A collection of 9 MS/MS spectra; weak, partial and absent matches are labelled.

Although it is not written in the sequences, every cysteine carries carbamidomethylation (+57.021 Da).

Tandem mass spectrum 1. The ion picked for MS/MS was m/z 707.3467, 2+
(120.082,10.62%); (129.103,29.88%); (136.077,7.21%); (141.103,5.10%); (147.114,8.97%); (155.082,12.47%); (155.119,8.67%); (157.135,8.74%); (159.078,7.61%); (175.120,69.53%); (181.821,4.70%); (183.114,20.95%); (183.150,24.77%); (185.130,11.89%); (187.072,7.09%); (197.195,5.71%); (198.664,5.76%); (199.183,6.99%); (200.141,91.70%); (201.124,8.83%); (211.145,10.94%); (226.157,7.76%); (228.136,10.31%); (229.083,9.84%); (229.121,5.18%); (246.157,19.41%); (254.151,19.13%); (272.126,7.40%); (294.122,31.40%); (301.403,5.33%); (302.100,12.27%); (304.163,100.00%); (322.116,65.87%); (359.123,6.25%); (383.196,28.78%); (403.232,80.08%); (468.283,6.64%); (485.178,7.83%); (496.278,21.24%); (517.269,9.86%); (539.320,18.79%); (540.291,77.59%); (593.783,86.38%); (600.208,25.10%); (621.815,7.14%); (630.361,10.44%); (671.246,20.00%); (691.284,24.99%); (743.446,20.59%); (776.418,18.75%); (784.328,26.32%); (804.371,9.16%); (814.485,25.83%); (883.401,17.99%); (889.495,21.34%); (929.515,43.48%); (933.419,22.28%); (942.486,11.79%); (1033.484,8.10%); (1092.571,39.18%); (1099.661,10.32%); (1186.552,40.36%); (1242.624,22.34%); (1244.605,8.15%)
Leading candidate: SN[-17.0265]HYDALLAAEAR
Conf.: 0.70
Next best: anything else (0.30)
Peak identities:
- imm Y, 136.08
- y1, 175.12
- y2, 246.16
- int(AAE), 272.13
- a3, 294.12
- b3, 322.12
- b4, 485.18
- b5, 600.21
- y6, 630.36
- b6, 671.25
- y7, 743.45
- b7, 784.33
- y8, 814.49
- y9, 929.52
- y10, 1092.57

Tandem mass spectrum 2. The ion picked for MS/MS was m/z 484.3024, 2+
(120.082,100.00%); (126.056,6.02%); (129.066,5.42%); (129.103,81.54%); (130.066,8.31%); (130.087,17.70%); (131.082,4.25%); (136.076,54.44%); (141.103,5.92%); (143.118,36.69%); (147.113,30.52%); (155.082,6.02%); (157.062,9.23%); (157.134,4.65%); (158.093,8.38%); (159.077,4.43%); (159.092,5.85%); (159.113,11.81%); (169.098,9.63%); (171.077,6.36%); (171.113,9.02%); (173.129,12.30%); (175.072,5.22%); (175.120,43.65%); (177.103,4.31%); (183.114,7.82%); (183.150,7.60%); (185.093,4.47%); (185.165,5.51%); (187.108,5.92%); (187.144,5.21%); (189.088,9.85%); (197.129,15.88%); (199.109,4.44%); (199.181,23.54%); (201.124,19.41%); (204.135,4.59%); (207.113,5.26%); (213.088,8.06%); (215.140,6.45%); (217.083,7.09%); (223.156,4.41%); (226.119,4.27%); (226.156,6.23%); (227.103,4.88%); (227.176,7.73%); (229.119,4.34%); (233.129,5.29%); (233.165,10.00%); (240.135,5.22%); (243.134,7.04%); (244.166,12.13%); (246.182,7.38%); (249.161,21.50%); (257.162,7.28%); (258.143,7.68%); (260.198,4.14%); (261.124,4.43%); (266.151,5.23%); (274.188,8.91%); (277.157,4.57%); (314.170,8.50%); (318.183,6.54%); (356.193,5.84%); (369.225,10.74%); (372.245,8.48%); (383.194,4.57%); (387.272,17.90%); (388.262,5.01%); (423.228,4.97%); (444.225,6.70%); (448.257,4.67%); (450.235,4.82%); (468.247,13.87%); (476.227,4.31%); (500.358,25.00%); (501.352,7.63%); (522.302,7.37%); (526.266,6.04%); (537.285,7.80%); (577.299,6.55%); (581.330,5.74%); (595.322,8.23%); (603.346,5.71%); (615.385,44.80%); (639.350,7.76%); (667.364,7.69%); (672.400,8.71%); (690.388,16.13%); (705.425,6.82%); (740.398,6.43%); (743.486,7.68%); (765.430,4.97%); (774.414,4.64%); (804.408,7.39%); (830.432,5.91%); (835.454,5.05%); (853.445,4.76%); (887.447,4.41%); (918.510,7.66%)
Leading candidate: [-18.0106]-EIKDILVR
Conf.: 0.70
Next best: anything else (0.30)
Peak identities:
- y1-NH3, 158.09
- y1, 175.12
- a2, 197.13
- b2-H2O, 207.11
- y2-NH3, 257.16
- y2, 274.19
- y6++, 372.25
- y3, 387.27
- b4-H2O, 450.24
- b4, 468.25
- y4, 500.36
- b5, 581.33
- y5, 615.39
- y6, 743.49

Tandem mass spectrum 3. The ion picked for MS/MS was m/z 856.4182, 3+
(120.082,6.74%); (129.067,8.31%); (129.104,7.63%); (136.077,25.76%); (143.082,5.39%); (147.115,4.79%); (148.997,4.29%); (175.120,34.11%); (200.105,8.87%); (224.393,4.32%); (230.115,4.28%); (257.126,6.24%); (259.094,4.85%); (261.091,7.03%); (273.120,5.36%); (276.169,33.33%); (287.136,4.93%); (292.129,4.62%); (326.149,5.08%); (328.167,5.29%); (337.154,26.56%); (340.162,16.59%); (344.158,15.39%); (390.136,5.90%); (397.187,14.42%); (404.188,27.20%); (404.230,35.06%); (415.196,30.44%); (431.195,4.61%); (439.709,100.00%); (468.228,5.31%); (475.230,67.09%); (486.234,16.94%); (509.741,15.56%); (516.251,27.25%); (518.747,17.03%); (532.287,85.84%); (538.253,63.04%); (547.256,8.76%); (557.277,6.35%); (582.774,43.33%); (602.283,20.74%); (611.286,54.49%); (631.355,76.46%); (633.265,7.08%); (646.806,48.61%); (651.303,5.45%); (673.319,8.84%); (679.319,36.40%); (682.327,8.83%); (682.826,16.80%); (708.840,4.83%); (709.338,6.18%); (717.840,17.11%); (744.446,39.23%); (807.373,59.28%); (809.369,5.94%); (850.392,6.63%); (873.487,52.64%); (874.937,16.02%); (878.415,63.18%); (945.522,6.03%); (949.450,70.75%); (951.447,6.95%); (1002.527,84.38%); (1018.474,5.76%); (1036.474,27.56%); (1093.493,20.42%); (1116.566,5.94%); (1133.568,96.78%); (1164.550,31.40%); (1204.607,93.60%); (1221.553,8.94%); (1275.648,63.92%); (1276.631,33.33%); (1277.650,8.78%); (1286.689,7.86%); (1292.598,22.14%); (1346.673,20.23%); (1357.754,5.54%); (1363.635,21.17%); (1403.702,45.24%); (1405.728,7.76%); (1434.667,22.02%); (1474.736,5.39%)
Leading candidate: M[+15.9949]VVS[-18.0106]TYQAASGAGAAAMEELVQQTR
Conf.: 0.55
Next best: M[+15.9949]VVST[-18.0106]YQAASGAGAAAMEELVQQTR (0.25); anything else (0.20)
Too few site-determining ions to place the modification firmly.
Peak identities, taking the likeliest candidate:
- int(GA), 129.07
- imm Y, 136.08
- int(AA), 143.08
- y1, 175.12
- int(QA), 200.11
- int(QT), 230.12
- int(QQ), 257.13
- int(EE), 259.09
- int(ME), 261.09
- int(SGAG), 273.12
- y2, 276.17
- int(AASG), 287.14
- int(YQ), 292.13
- b3-H2O, 328.17
- int(MEE), 390.14
- b4-H2O, 397.19
- y3, 404.23
- b4, 415.20
- b5, 516.25
- y4, 532.29
- y5, 631.36
- b6, 679.32
- y6, 744.45
- b7, 807.37
- y7, 873.49
- b8, 878.42
- b9, 949.45
- y8, 1002.53
- b10-H2O, 1018.47
- b10, 1036.47
- b11, 1093.49
- y9, 1133.57
- b12, 1164.55
- y10, 1204.61
- b13, 1221.55
- y11, 1275.65
- b14, 1292.60
- y12, 1346.67
- b15, 1363.64
- y13, 1403.70
- b16, 1434.67
- y14, 1474.74

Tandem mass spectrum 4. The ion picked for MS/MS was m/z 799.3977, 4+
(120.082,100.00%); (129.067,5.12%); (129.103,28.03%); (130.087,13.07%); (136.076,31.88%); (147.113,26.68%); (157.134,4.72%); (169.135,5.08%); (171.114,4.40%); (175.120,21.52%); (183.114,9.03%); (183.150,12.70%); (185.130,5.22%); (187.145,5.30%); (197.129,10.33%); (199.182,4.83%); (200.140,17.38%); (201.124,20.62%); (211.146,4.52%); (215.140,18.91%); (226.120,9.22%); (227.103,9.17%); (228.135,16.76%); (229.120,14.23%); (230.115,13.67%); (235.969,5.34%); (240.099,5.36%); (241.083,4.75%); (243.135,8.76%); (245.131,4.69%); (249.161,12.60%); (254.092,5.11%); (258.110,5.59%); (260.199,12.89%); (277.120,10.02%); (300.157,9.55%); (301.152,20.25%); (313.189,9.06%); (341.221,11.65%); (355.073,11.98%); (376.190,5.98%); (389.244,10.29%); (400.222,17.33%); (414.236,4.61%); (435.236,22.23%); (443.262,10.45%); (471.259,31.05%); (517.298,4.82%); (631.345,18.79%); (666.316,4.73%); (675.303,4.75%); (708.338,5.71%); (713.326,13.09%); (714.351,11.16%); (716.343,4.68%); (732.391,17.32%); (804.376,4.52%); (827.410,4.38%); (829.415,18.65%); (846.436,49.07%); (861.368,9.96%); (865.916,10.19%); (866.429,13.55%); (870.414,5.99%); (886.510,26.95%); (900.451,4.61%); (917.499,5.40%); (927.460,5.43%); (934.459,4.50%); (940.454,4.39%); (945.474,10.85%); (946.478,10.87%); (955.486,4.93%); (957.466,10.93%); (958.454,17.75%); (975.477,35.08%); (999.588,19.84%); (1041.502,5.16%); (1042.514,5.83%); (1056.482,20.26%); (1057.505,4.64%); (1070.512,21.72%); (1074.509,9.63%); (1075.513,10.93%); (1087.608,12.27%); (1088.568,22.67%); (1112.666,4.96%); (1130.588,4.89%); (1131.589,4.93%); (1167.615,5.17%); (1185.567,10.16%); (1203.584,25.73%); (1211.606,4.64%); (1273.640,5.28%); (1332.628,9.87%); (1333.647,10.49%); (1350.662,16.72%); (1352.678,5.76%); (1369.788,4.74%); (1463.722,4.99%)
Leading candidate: DKGVAPTEFEEQVTQALFDLENTNQELK via the M+1 peak
Conf.: 0.99
Backbone bonds with an ion: 18 of 27
Taxon: Arabidopsis thaliana
Peak identities:
- imm F, 120.08
- y1-H2O, 129.10
- y1-NH3, 130.09
- y1, 147.11
- int(AL-CO), 157.13
- int(VA), 171.11
- int(VT-H2O), 183.11
- int(AL), 185.13
- int(QV-CO), 200.14
- int(VT), 201.12
- int(LE-CO), 215.14
- b2-H2O, 226.12
- b2-NH3, 227.10
- int(QV), 228.14
- int(DL), 229.12
- int(TQ), 230.12
- int(EQ-H2O), 240.10
- int(LE), 243.14
- int(EQ), 258.11
- y2, 260.20
- int(EF), 277.12
- b3, 301.15
- int(QAL), 313.19
- int(LFD), 376.19
- y3, 389.24
- b4, 400.22
- int(TQAL), 414.24
- a5, 443.26
- b5, 471.26
- y4, 517.30
- y5, 631.35
- b12++, 666.32
- y6, 732.39
- y7-NH3, 829.42
- y7, 846.44
- b16++, 865.92
- b9-H2O, 927.46
- b9, 945.47
- b9 iso1, 946.48
- y8-H2O, 957.47
- y8-NH3, 958.45
- y8, 975.48
- b10-NH3, 1057.51
- b10, 1074.51
- b10 iso1, 1075.51
- y9, 1088.57
- y10-H2O, 1185.57
- y10, 1203.58
- y11-H2O, 1332.63
- y11-NH3, 1333.65
- y11, 1350.66
- y12, 1463.72

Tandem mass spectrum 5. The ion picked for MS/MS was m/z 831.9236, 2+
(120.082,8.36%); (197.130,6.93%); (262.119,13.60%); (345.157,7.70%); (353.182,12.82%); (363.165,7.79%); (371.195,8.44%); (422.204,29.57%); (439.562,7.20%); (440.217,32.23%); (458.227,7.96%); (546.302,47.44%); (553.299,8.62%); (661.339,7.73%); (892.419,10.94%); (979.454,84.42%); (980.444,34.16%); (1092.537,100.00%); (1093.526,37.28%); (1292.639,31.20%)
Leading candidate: ELQSIISSSGN[+0.9840]GSLNR
Conf.: 0.90
Backbone bonds with an ion: 7 of 15
Peak identities:
- b3-H2O, 353.18
- b3, 371.20
- b4-H2O, 440.22
- b4, 458.23
- y5, 546.30
- b5-H2O, 553.30
- y6, 661.34
- y9, 892.42
- y10, 979.45
- y11, 1092.54
- y13, 1292.64

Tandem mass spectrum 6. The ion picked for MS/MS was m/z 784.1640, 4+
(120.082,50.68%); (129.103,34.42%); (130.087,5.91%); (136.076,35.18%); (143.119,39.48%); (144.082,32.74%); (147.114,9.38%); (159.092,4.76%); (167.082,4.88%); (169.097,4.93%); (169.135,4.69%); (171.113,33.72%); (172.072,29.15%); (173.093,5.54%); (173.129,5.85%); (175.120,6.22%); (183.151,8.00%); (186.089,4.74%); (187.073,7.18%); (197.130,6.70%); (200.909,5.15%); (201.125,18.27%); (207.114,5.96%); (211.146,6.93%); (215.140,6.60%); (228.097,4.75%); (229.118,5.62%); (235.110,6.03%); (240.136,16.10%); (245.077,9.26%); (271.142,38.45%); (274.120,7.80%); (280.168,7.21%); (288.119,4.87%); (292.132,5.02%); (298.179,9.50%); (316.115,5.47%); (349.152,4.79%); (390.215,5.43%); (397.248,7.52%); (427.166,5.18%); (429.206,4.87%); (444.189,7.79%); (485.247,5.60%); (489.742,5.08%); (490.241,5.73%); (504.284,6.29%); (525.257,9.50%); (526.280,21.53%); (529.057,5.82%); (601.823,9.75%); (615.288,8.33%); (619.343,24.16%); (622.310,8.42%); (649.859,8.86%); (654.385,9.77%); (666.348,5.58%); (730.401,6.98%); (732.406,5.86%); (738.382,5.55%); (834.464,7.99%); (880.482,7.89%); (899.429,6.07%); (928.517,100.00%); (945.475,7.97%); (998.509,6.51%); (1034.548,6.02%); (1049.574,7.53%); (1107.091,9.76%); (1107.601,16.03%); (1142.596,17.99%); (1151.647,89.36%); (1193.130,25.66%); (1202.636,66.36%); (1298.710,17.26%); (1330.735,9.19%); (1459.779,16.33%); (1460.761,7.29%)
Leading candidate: AVSTGSFVTADELPSLVEKPAAEVIHFYR
Conf.: 0.99
Backbone bonds with an ion: 14 of 28
Peak identities:
- imm F, 120.08
- imm Y, 136.08
- a2, 143.12
- int(PA), 169.10
- b2, 171.11
- int(TA), 173.09
- int(VT-CO), 173.13
- y1, 175.12
- int(LP-CO), 183.15
- int(AD), 187.07
- int(VT), 201.13
- int(SF-CO), 207.11
- int(LP), 211.15
- int(VE), 229.12
- int(SF), 235.11
- b3-H2O, 240.14
- int(DE), 245.08
- int(GSF-H2O), 274.12
- int(LPS-H2O), 280.17
- int(TAD), 288.12
- int(GSF), 292.13
- int(LPS), 298.18
- int(ADE), 316.12
- int(PSLV), 397.25
- y3, 485.25
- y10++, 601.82
- y16+++, 619.34
- y4, 622.31
- int(PSLVEK), 654.39
- y12++, 730.40
- y6, 834.46
- y16++, 928.52
- y8, 1034.55
- y18++, 1049.57
- y19++, 1107.09
- y19++ iso1, 1107.60
- y20++, 1142.60
- y21++, 1193.13
- y10, 1202.64
- y11, 1330.74
- y12, 1459.78

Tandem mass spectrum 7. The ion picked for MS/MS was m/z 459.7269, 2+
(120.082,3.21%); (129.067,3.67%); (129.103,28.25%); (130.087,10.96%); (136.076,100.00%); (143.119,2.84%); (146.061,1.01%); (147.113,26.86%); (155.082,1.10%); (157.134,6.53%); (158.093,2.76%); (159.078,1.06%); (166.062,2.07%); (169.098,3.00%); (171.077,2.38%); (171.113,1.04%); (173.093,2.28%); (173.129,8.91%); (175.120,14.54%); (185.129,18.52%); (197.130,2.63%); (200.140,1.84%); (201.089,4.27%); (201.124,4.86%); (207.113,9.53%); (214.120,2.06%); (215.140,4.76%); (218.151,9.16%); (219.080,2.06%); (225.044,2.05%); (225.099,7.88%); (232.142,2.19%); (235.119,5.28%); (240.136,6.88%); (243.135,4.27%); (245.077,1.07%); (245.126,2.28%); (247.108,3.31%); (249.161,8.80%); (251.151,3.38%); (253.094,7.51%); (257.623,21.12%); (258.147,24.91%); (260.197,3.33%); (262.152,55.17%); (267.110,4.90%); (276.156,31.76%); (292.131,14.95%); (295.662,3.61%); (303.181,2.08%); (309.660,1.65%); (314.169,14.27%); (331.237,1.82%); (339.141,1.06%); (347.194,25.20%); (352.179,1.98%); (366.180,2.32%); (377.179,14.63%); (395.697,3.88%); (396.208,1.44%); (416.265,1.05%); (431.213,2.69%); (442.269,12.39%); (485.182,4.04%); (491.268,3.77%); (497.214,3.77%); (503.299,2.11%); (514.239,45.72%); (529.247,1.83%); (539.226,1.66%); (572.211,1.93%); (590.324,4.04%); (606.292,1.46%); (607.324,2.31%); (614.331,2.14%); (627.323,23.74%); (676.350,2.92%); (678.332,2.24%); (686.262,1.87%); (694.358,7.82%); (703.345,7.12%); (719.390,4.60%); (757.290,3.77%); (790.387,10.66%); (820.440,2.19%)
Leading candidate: GAYIHDSR
Conf.: 0.99
Backbone bonds with an ion: 7 of 7
Peak identities:
- b2, 129.07
- imm Y, 136.08
- y1-NH3, 158.09
- y1, 175.12
- int(HD-CO), 225.10
- y2-NH3, 245.13
- int(IH), 251.15
- int(HD), 253.09
- y4++, 257.62
- y2, 262.15
- b3, 292.13
- y5++, 314.17
- int(IHD), 366.18
- y3, 377.18
- y6++, 395.70
- y7++, 431.21
- y4-NH3, 497.21
- y4, 514.24
- y5, 627.32
- y6, 790.39

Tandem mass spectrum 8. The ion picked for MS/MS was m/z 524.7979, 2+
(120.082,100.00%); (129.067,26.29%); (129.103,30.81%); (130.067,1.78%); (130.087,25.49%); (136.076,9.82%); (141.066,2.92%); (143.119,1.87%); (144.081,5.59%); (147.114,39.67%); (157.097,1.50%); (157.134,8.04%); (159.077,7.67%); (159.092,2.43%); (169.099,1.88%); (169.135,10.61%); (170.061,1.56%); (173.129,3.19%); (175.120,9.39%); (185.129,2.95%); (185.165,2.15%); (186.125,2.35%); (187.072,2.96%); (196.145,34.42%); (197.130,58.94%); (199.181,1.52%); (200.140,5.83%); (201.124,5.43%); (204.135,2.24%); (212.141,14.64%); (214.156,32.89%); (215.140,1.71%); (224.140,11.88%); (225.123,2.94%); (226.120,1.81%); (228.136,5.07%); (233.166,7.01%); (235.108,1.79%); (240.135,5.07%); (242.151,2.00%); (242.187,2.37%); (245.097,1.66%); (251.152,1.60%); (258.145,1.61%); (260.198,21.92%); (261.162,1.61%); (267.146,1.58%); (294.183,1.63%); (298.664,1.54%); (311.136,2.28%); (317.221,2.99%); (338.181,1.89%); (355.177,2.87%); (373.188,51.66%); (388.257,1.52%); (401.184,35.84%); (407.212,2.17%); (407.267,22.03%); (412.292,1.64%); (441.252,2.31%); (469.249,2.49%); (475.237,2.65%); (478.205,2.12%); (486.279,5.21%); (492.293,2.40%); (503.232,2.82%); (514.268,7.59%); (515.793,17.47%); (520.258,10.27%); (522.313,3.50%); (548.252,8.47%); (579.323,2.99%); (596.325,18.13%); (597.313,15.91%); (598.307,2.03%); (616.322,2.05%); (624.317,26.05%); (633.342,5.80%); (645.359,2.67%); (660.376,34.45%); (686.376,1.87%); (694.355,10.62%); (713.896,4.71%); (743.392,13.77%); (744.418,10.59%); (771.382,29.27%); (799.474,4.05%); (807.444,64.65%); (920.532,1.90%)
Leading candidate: QIFN[-17.0265]GVFLK
Conf.: 0.70
Next best: anything else (0.30)
Peak identities:
- imm F, 120.08
- y1-H2O, 129.10
- y1-NH3, 130.09
- y1, 147.11
- int(GV), 157.10
- a2, 214.16
- b2-H2O, 224.14
- b2-NH3, 225.12
- int(IF-CO), 233.17
- b2, 242.15
- y2-H2O, 242.19
- y2, 260.20
- int(IF), 261.16
- int(FN[-17.0265]GV), 401.18
- y3, 407.27
- parent-H2O++, 515.79
- b6-H2O, 624.32
- y6, 660.38
- b7-H2O, 771.38
- y7, 807.44
- y8, 920.53

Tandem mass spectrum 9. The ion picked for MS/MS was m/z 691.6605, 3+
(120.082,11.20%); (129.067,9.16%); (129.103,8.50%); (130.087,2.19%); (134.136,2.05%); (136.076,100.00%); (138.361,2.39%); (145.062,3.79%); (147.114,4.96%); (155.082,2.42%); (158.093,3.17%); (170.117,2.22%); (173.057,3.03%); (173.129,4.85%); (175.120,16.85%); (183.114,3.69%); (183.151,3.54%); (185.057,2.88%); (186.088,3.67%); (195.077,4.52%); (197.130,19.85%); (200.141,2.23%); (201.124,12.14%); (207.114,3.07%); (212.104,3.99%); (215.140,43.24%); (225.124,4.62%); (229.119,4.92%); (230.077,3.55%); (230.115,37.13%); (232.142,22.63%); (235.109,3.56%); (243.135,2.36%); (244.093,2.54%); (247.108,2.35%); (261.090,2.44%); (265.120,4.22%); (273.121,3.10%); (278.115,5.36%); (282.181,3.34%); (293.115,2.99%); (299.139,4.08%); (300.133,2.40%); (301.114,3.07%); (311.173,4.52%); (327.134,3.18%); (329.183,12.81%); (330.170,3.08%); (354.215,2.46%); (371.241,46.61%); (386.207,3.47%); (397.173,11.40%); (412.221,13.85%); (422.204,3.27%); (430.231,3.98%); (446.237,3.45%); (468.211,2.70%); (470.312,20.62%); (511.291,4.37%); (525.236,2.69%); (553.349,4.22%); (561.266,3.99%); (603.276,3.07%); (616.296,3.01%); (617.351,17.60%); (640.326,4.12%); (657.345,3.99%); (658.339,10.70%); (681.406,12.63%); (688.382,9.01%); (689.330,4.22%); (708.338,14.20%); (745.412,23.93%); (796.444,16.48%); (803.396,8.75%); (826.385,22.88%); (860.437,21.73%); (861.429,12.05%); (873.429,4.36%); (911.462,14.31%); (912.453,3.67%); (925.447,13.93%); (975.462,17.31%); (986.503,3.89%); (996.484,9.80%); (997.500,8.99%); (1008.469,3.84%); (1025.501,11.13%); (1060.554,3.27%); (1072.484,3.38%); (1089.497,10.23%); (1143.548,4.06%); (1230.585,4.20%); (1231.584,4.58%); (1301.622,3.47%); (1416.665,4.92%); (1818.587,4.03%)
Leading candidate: TQVTVEYYNDN[+0.9840]GAM[+15.9949]VPVR
Conf.: 0.99
Backbone bonds with an ion: 13 of 17
Peak identities:
- int(GA), 129.07
- imm Y, 136.08
- int(N[+0.9840]G-CO), 145.06
- y1-NH3, 158.09
- int(N[+0.9840]G), 173.06
- int(VT-CO), 173.13
- y1, 175.12
- int(VT-H2O), 183.11
- int(VP), 197.13
- int(VT), 201.12
- b2-H2O, 212.10
- int(VE), 229.12
- int(ND), 230.08
- b2, 230.12
- int(N[+0.9840]GA), 244.09
- int(EY-CO), 265.12
- int(YN), 278.12
- int(EY), 293.12
- int(YY-CO), 299.14
- b3-H2O, 311.17
- int(YY), 327.13
- b3, 329.18
- int(TVE), 330.17
- y3-NH3, 354.22
- y3, 371.24
- b4-H2O, 412.22
- y8-NH3++, 422.20
- b4, 430.23
- y4, 470.31
- b5-H2O, 511.29
- y5-CH4SO, 553.35
- y5, 617.35
- b6-H2O, 640.33
- b6, 658.34
- y7-CH4SO, 681.41
- y6, 688.38
- y7, 745.41
- b7-H2O, 803.40
- y8, 860.44
- y9-CH4SO, 911.46
- y9, 975.46
- y10-CH4SO, 1025.50
- y10-NH3, 1072.48
- y10, 1089.50

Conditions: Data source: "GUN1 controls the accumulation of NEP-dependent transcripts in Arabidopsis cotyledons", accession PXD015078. The sample was sourced from Arabidopsis thaliana. Soluble protein extracts from 6-day-old seedlings grown on plates with or without the plastid translation inhibitor lincomycin were analysed by DDA proteomics to find chloroplast transit peptide fragments. Wild type and gun1 mutants were compared; the runs here are wild type (Col-0) only. Cleavage enzyme: trypsin. Data were collected on Q Exactive.